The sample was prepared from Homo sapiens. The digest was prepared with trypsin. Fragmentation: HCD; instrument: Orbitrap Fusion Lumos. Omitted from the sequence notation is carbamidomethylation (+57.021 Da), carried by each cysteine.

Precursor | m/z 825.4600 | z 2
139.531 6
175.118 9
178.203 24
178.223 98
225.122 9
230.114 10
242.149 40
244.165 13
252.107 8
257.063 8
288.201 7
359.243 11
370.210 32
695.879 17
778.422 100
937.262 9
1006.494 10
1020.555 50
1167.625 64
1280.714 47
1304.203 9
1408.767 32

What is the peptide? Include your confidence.
LQQLFK(+114.04)GSQFAIR
Certainty: 99%

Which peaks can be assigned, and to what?
175.118 y1, 225.122 b2-NH3, 242.149 b2, 288.201 y2, 359.243 y3, 370.210 b3, 695.879 y11-H2O++, 778.422 y7, 1020.555 y8, 1167.625 y9, 1280.714 y10, 1408.767 y11

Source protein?
Mitochondrial import receptor subunit TOM7 homolog (TOMM7, Q9P0U1), residues 12 to 24.